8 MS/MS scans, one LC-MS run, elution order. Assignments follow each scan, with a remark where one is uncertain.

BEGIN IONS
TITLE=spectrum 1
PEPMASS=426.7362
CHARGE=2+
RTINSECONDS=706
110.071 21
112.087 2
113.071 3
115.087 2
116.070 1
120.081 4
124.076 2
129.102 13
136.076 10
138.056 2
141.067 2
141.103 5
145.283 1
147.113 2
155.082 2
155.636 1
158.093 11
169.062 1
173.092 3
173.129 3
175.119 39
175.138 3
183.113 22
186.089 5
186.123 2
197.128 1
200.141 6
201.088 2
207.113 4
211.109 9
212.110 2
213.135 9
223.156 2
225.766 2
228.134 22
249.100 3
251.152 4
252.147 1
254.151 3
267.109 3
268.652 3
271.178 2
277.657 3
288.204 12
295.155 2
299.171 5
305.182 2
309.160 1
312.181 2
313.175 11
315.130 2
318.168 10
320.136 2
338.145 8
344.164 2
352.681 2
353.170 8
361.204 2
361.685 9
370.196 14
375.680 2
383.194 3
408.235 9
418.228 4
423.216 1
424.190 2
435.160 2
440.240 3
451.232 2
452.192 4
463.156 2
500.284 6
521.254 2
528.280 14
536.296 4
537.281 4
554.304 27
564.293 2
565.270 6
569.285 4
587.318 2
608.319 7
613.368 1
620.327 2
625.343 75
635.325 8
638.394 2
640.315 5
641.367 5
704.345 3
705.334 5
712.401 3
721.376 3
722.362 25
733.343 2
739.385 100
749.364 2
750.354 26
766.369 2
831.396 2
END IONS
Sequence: INAEHIR
Certainty: 75%
Not ruled out: other [25%]
Fragment annotation: 110.071 = immonium H | 112.087 = immonium R-NH3 | 158.093 = y1-NH3+ | 173.092 = internal AE-CO | 175.119 = y1+ | 186.089 = internal NA | 200.141 = a2+ | 201.088 = internal AE | 211.109 = b2-NH3+ | 212.110 = b2-NH3+ iso1 | 223.156 = internal HI-CO | 228.134 = b2+ | 249.100 = internal EH-H2O | 251.152 = internal HI | 267.109 = internal EH | 268.652 = y4-H2O++ | 271.178 = a3+ | 277.657 = y4++ | 288.204 = y2+ | 299.171 = b3+ | 313.175 = y5++ | 315.130 = internal NAE | 320.136 = internal AEH-H2O | 338.145 = internal AEH | 361.685 = y6-NH3++ | 370.196 = y6++ | 408.235 = y3-NH3+ | 418.228 = prec-NH3++ | 451.232 = internal AEHI | 452.192 = internal NAEH | 536.296 = y4-H2O+ | 537.281 = y4-NH3+ | 554.304 = y4+ | 565.270 = b5+ | 608.319 = y5-NH3+ | 625.343 = y5+ | 721.376 = y6-H2O+ | 722.362 = y6-NH3+ | 739.385 = y6+

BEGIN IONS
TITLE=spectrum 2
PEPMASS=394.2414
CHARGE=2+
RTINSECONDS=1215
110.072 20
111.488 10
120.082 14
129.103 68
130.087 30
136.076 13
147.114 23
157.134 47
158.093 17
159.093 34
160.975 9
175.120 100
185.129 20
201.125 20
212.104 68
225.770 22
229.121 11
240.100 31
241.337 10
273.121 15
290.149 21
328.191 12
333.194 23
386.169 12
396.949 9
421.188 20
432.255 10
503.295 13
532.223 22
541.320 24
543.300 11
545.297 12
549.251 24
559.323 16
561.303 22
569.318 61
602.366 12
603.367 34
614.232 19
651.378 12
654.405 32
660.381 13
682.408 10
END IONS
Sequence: no reliable match

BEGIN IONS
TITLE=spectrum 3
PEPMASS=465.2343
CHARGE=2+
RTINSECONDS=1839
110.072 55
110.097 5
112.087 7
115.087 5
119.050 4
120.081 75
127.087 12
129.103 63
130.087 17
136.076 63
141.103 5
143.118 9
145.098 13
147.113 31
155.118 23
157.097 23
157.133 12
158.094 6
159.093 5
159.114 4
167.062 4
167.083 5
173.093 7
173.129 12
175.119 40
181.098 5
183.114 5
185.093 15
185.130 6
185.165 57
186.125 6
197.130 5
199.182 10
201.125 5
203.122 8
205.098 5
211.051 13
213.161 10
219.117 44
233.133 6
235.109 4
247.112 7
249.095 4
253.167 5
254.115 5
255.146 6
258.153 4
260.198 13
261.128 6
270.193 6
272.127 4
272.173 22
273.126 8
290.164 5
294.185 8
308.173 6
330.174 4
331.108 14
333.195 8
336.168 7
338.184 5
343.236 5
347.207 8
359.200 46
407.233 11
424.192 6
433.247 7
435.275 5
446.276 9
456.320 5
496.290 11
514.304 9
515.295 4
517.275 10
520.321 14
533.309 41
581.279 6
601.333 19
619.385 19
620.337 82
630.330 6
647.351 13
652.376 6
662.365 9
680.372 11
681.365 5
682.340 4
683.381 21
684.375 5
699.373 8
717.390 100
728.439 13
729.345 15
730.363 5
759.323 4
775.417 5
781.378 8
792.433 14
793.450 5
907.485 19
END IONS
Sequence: unidentified

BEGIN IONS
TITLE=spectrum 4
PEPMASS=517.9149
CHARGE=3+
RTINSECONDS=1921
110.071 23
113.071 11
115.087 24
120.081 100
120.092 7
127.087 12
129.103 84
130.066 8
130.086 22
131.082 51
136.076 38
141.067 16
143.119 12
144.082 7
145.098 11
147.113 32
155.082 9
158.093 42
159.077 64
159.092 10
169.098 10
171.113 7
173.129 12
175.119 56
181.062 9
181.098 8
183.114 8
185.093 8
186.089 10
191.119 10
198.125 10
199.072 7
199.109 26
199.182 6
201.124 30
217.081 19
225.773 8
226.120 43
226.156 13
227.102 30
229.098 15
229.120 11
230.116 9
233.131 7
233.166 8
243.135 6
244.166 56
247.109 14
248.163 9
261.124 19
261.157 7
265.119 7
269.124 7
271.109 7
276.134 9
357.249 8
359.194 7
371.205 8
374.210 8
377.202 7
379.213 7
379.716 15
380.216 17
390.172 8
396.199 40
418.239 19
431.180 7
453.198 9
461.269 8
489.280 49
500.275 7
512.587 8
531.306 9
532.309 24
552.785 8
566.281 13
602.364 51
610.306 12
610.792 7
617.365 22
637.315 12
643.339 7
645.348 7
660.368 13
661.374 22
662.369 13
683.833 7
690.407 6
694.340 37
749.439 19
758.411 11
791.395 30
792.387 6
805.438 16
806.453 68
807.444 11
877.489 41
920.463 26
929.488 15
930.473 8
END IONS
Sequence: NAFDDDEKPYLPK
Certainty: 95%
Not ruled out: nothing close
Fragment annotation: 120.081 = immonium F | 129.103 = y1-H2O+ | 130.086 = y1-NH3+ | 136.076 = immonium Y | 147.113 = y1+ | 158.093 = a2+ | 186.089 = b2+ | 226.156 = y2-H2O+ | 244.166 = y2+ | 357.249 = y3+ | 552.785 = y9++ | 610.306 = y10++ | 617.365 = y5+ | 683.833 = y11++

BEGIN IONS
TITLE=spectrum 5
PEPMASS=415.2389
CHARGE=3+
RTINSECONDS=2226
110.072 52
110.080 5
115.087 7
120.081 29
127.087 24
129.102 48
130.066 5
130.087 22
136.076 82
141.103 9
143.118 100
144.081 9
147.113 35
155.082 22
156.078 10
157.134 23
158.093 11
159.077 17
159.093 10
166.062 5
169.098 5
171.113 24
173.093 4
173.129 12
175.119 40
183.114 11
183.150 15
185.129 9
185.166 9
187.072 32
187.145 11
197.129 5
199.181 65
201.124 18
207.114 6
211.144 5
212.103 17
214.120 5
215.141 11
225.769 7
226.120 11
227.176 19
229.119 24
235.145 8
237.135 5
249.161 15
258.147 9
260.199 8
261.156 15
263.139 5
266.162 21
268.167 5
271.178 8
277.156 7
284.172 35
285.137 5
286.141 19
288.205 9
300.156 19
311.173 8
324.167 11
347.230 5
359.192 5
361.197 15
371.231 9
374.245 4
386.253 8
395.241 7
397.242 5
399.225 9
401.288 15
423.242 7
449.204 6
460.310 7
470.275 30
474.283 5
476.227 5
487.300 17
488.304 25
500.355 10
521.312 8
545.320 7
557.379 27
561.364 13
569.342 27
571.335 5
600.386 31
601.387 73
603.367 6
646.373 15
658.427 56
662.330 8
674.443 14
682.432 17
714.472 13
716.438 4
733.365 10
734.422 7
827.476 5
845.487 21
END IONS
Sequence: LDAVYLVSVHK
Certainty: 99%
Not ruled out: nothing close
Fragment annotation: 110.072 = immonium H | 129.102 = y1-H2O+ | 130.087 = y1-NH3+ | 136.076 = immonium Y | 147.113 = y1+ | 201.124 = a2+ | 229.119 = b2+ | 266.162 = y2-H2O+ | 284.172 = y2+ | 286.141 = internal DAV | 300.156 = b3+ | 324.167 = internal SVH | 371.231 = a4+ | 399.225 = b4+ | 423.242 = y7++ | 449.204 = internal DAVY | 470.275 = y4+ | 569.342 = y5+ | 682.432 = y6+ | 827.476 = y7-H2O+ | 845.487 = y7+

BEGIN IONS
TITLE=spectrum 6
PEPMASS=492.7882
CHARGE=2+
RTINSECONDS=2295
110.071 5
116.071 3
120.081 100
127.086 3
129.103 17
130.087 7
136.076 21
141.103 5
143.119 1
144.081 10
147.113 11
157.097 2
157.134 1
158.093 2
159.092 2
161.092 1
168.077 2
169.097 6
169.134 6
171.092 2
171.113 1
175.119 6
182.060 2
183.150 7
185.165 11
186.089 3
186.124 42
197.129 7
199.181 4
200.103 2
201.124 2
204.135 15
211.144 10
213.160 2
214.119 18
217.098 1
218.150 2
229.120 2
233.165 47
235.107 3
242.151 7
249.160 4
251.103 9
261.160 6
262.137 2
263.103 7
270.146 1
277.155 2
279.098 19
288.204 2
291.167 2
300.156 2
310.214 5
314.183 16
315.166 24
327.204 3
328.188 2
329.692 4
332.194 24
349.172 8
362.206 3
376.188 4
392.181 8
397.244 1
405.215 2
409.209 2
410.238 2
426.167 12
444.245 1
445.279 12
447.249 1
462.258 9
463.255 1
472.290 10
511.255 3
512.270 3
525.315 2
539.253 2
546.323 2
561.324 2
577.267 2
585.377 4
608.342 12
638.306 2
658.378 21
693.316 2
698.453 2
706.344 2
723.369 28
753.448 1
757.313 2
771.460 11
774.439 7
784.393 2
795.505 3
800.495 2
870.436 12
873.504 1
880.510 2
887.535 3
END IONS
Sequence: NVLPVLSDK
Certainty: 98%
Not ruled out: nothing close
Fragment annotation: 129.103 = y1-H2O+ | 130.087 = y1-NH3+ | 147.113 = y1+ | 186.124 = a2+ | 214.119 = b2+ | 262.137 = y2+ | 327.204 = b3+ | 329.692 = y6++ | 349.172 = y3+ | 444.245 = y4-H2O+ | 462.258 = y4+ | 561.324 = y5+ | 658.378 = y6+ | 753.448 = y7-H2O+ | 771.460 = y7+

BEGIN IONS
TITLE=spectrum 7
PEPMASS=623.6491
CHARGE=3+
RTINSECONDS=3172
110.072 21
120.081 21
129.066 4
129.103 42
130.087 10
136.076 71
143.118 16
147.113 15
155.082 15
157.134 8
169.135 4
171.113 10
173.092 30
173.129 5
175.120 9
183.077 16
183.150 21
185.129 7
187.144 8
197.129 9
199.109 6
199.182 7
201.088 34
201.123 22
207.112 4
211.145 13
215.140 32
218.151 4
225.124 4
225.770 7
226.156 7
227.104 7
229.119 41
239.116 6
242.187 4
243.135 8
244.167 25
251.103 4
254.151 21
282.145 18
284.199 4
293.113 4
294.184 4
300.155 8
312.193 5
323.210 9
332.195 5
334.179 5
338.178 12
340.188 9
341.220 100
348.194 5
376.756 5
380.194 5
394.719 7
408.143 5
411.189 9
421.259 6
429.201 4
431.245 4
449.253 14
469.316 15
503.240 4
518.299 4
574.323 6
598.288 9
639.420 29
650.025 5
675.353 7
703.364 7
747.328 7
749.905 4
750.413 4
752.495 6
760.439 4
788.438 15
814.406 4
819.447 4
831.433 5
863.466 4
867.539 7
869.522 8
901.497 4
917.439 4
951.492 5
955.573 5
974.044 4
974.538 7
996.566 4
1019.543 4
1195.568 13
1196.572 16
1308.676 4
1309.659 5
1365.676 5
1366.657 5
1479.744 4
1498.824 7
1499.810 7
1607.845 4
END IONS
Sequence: unknown
Seems to contain ions of: EAVELPLTHPELYEDIGIKPPK, 4+, precursor 622.84. Ions: 147.113 = y1+ | 201.088 = b2+ | 244.167 = y2+ | 300.155 = b3+ | 341.220 = y3+ | 429.201 = b4+ | 469.316 = y4+ | 639.420 = y6+ | 996.566 = y9+ | 1498.824 = y13+

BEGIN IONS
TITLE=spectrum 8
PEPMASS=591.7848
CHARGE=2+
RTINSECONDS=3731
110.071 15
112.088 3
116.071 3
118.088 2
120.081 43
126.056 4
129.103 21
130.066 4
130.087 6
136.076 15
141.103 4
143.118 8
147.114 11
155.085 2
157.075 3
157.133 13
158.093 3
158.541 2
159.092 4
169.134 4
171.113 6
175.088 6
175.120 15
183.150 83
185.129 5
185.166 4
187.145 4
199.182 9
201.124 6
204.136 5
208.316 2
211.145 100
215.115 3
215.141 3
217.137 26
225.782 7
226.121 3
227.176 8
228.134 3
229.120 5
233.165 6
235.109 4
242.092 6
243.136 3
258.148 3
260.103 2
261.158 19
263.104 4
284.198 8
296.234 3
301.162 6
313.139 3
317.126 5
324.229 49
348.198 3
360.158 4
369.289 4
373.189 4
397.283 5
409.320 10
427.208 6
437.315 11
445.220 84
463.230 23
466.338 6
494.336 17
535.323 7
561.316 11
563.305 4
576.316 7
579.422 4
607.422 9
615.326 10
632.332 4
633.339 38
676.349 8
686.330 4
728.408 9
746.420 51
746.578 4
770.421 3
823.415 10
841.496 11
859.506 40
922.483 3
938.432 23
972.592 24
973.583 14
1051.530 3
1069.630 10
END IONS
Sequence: unidentified

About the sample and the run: Biological source: Triticum aestivum. Digestion of the proteins employed trypsin. Method used for fragmentation: HCD.